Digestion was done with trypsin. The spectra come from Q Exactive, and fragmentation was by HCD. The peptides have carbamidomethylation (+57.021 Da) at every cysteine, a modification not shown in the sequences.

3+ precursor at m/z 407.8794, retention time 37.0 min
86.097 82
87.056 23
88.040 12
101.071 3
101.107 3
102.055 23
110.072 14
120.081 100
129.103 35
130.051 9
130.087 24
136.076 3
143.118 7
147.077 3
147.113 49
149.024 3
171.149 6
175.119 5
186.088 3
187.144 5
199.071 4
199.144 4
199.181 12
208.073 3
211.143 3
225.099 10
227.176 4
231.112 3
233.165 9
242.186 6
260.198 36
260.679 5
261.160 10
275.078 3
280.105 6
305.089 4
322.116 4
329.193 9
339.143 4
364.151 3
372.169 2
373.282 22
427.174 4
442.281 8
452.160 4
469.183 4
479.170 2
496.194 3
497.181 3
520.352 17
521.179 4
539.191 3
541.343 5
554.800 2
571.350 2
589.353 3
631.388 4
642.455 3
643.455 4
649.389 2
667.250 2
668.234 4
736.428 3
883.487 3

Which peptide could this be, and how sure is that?
NSHFSEFLLK
Posterior probability: 0.99

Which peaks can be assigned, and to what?
| m/z | ion |
|---|---|
| 120.081 | F immonium |
| 86.097 | L/I immonium |
| 147.113 | y1 |
| 260.198 | y2 |
| 129.103 | y1-H2O |
| 130.087 | y1-NH3 |
| 102.055 | E immonium |
| 87.056 | a1 |
| 373.282 | y3 |
| 520.352 | y4 |
| 110.072 | H immonium |
| 199.181 | internal-LL-CO |
| 225.099 | internal-SH |
| 261.160 | internal-FL |
| 233.165 | internal-FL-CO |
| 242.186 | y2-H2O |
| 260.679 | y4^2 |
| 187.144 | y3^2 |
| 322.116 | b3-NH3 |
| 227.176 | internal-LL |
| 631.388 | y5-H2O |
| 339.143 | b3 |
| 469.183 | b4-NH3 |
| 364.151 | internal-FSE |
| 883.487 | y7 |
| 736.428 | y6 |
| 101.107 | K immonium |
| 372.169 | internal-SHF |
| 649.389 | y5 |

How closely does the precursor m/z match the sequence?
theoretical_mz=407.8803; error=-2.1 ppm.

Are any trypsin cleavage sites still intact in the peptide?
No site was missed.

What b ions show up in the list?
b3.